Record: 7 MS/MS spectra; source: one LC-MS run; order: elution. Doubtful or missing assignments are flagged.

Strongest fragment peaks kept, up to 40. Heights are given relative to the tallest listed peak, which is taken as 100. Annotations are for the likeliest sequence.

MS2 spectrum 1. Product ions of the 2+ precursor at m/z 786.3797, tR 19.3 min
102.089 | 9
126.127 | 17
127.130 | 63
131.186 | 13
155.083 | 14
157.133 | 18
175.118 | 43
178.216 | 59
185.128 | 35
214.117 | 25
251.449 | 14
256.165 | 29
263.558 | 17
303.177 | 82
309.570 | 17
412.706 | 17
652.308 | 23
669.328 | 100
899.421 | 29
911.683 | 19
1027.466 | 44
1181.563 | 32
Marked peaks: y(1) at 175.118; y(3) at 303.177; y(7) at 669.328; y(9) at 899.421; y(11) at 1027.466; b(2) at 185.128; b(3) at 256.165; y(7)-NH3 at 652.308; a(2) at 157.133; PG internal at 155.083; AAA internal at 214.117
Top hit: LAAAAM(ox)GATEPGPDGAR (very likely)

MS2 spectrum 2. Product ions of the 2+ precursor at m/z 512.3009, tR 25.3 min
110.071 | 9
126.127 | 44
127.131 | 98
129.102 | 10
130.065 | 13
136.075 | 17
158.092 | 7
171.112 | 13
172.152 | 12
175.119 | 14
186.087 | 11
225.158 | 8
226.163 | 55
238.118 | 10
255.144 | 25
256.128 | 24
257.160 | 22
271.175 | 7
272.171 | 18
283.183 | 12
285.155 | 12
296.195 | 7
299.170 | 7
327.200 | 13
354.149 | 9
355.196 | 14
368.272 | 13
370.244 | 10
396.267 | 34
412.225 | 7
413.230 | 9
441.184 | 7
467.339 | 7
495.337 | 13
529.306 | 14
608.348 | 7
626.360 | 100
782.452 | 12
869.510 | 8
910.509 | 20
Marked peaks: y(1) at 175.119; y(2) at 272.171; y(5) at 529.306; y(6) at 626.360; y(8) at 782.452; y(10) at 910.509; b(2) at 171.112; b(4) at 299.170; y(1)-NH3 at 158.092; y(2)-NH3 at 255.144; y(6)-H2O at 608.348; a(4) at 271.175; GAG internal at 186.087; PSA-H2O internal at 238.118; PSA internal at 256.128; GAGV internal at 285.155; VPSA internal at 355.196
Top hit: IGAGVPSAVPR (near certain)

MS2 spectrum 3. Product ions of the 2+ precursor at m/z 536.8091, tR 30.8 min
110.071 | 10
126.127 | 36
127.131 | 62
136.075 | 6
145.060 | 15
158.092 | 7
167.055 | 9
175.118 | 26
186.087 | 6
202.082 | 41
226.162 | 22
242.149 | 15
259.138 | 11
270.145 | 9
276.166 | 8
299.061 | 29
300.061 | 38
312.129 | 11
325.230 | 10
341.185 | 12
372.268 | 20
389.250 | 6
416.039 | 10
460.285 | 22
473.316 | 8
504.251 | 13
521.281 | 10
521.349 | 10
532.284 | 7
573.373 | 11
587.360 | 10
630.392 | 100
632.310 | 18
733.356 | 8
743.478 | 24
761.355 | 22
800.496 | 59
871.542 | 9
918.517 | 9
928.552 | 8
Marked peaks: y(1) at 175.118; y(2) at 276.166; y(3) at 389.250; y(4) at 460.285; y(5) at 573.373; y(6) at 630.392; y(7) at 743.478; y(8) at 800.496; y(9) at 871.542; y(10) at 928.552; b(2) at 145.060; b(3) at 202.082; y(1)-NH3 at 158.092; y(2)-NH3 at 259.138; b(5)-H2O at 312.129; GGA internal at 186.087; AGL internal at 242.149
Top hit: SGGAGLGLAITR (near certain)

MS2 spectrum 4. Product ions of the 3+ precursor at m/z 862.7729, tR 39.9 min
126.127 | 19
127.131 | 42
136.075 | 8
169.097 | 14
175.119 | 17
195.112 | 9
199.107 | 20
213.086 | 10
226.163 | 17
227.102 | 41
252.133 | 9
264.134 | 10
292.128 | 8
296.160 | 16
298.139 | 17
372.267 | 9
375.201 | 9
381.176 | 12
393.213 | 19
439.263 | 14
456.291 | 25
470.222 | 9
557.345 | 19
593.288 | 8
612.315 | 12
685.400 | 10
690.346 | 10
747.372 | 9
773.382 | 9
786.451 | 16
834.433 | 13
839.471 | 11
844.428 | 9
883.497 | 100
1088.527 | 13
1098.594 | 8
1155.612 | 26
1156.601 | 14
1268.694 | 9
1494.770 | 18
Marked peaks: y(1) at 175.119; y(4) at 456.291; y(5) at 557.345; y(6) at 685.400; y(7) at 786.451; y(8) at 883.497; y(10) at 1098.594; y(11) at 1155.612; y(12) at 1268.694; y(14) at 1494.770; y(4)-NH3 at 439.263; b(2)-H2O at 213.086; b(8)-H2O at 773.382; PA internal at 169.097; PP internal at 195.112; TP internal at 199.107; PE internal at 227.102; TPP internal at 296.160; PAE internal at 298.139; TPPP internal at 393.213; PAETA internal at 470.222
Top hit: (ac)-STPPPTPAETAPEIGSQPTQTPALR (very likely)

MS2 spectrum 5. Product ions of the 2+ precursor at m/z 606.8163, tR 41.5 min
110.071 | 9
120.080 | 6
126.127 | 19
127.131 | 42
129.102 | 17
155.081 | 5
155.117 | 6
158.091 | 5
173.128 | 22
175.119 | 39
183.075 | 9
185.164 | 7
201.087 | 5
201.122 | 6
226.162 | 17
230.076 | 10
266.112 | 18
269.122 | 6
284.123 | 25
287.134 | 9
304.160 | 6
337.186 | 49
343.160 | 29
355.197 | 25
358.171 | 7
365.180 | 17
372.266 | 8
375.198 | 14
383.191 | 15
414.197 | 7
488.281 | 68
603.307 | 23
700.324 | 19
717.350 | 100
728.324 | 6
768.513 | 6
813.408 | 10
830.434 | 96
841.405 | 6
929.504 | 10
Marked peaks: y(1) at 175.119; y(2) at 304.160; y(3) at 375.198; y(4) at 488.281; y(5) at 603.307; y(6) at 717.350; y(7) at 830.434; y(8) at 929.504; b(2) at 183.075; b(3) at 284.123; b(4) at 383.191; y(1)-NH3 at 158.091; y(2)-NH3 at 287.134; y(3)-NH3 at 358.171; y(6)-NH3 at 700.324; y(7)-NH3 at 813.408; b(3)-H2O at 266.112; b(4)-H2O at 365.180; a(2) at 155.081; a(4) at 355.197; TV-CO internal at 173.128; AE internal at 201.087; TV internal at 201.122; ND internal at 230.076; IND internal at 343.160; NDLA internal at 414.197
Top hit: (pyro)-QATVINDLAER (near certain)

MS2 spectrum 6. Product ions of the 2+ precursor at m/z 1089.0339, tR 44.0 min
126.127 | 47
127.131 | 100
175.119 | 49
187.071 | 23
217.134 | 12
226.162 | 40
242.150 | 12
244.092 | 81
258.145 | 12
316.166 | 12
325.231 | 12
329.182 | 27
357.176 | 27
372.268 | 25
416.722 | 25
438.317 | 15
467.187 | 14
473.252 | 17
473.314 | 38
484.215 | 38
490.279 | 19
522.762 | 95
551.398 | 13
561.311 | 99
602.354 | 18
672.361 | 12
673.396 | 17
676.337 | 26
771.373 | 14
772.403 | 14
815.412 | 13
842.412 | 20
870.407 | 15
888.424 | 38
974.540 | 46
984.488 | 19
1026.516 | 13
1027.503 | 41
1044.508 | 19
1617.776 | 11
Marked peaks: y(1) at 175.119; y(4) at 490.279; y(5) at 561.311; y(6) at 676.337; y(9) at 1044.508; b(2) at 187.071; b(3) at 244.092; b(4) at 357.176; y(4)-NH3 at 473.252; y(7)-NH3 at 815.412; y(9)-H2O at 1026.516; y(9)-NH3 at 1027.503; a(4) at 329.182; AGL internal at 242.150; ASV internal at 258.145; APF internal at 316.166; DPDR internal at 484.215
Top hit: DAGLASVAVYADPDRDAPFAR (very likely)

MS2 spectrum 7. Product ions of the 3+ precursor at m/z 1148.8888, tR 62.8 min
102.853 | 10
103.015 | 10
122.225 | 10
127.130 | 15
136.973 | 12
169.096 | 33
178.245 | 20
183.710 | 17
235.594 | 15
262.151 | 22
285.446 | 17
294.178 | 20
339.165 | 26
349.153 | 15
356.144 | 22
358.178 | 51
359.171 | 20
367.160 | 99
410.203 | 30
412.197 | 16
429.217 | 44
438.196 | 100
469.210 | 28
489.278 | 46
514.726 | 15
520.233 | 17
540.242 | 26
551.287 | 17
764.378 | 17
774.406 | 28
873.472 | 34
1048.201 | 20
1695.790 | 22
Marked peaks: y(2) at 262.151; y(4) at 489.278; y(7) at 774.406; y(8) at 873.472; b(4) at 367.160; b(5) at 438.196; b(6) at 551.287; y(3)-H2O at 358.178; y(3)-NH3 at 359.171; b(4)-H2O at 349.153; a(4) at 339.165; a(5) at 410.203; PA internal at 169.096; PEE internal at 356.144
Top hit: (pyro)-QASPAILEPLMAVEVTTPEEYM(ox)GDVIGDLNSR (toss-up); (pyro)-QASPAILEPLM(ox)AVEVTTPEEYMGDVIGDLNSR (long shot)
Same sequence; the site is what is uncertain.

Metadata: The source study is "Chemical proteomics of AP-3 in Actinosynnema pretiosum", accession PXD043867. Origin (species): Actinosynnema pretiosum. Mycelial lysate incubated with probe, UV 365 nm crosslinking, click to biotin-azide, streptavidin enrichment, on-bead trypsin digestion, TMT 126 (dead-YNE) / 127 (QG-YNE) labelling; nanoLC PepMap C18, Orbitrap Fusion Lumos. The sample: strain: ATCC 31280; material: mycelium cell lysate; genotype: wild type; extract: photoaffinity probe pull-down, streptavidin enrichment; tmt mix: dead-YNE control probe (126) and QG-YNE AP-3 probe (127). Digestion protease: trypsin. Spectra from Orbitrap Fusion Lumos, fragmentation method HCD.